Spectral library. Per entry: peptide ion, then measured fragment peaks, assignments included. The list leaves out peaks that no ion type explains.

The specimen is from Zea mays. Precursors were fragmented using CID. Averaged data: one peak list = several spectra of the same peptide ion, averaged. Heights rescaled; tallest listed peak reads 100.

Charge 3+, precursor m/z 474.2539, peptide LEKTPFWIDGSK
120.084  7 [immonium F] | 129.105  7 [y1-H2O] | 159.092  11 [immonium W] | 215.141  10 [a2]
243.137  14 [b2] | 291.167  34 [y3] | 344.672  6 [y6-NH3^2] | 359.194  6 [int(EKT)]
406.196  69 [y4] | 519.285  100 [y5] | 589.815  13 [y10^2] | 590.319  13 [y10^2 isotope]
645.331  12 [y11-H2O^2] | 654.345  16 [y11^2] | 698.381  5 [b6-H2O] | 705.364  87 [y6]
706.357  15 [y6 isotope] | 716.400  28 [b6] | 902.489  7 [b7] | 949.490  37 [y8]
950.481  12 [y8 isotope] | 1050.516  6 [y9]
Reliability: 99%

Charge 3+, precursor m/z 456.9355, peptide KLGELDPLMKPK
244.164  13 [y2] | 342.178  6 [int(PLM)] | 355.223  7 [y3-NH3] | 357.217  12 [y6^2]
372.251  19 [y3] | 428.247  22 [b4] | 503.293  37 [y4] | 513.328  10 [a5]
523.314  10 [b5-H2O] | 541.328  34 [b5] | 616.378  39 [y5] | 628.355  13 [a6]
638.343  20 [b6-H2O] | 639.320  10 [b6-NH3] | 656.353  100 [b6] | 713.430  56 [y6]
753.409  10 [b7] | 828.458  6 [y7] | 941.535  9 [y8] | 1127.598  7 [y10]
Reliability: 99%

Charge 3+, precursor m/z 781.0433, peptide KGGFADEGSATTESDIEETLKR
416.293  13 [y3] | 444.756  18 [y7^2] | 502.221  16 [b11-H2O^2] | 517.339  28 [y4]
545.785  23 [y9^2] | 552.744  31 [b12-H2O^2] | 576.271  32 [b6] | 610.305  15 [y10^2]
617.265  23 [b13-H2O^2] | 646.379  54 [y5] | 660.828  18 [y11^2] | 705.314  19 [b7]
718.290  16 [b15-H2O^2] | 727.298  21 [b15^2] | 762.333  21 [b8] | 775.030  26 [p-H2O^3]
775.365  43 [p-NH3^3] | 775.421  100 [y6] | 831.355  21 [b9-H2O] | 849.363  36 [b9]
888.504  46 [y7] | 920.399  45 [b10] | 1003.438  15 [b11-H2O] | 1003.531  38 [y8]
1021.447  31 [b11] | 1090.561  56 [y9] | 1122.495  14 [b12] | 1219.606  24 [y10]
1320.654  13 [y11]
Reliability: 99%

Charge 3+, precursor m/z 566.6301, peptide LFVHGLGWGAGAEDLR
288.198  15 [y2] | 403.224  12 [y3] | 484.254  8 [b9^2] | 497.280  5 [b4]
514.255  5 [y4-H2O] | 532.263  34 [y4] | 554.299  9 [b5] | 603.300  24 [y5]
639.388  5 [a6] | 660.321  100 [y6] | 667.383  11 [b6] | 669.823  5 [y13^2]
696.408  4 [a7] | 719.354  5 [y14^2] | 724.403  24 [b7] | 731.357  28 [y7]
788.378  49 [y8] | 792.888  4 [y15^2] | 882.488  8 [a8] | 910.480  10 [b8]
967.501  31 [b9] | 1038.537  5 [b10]
Reliability: 99%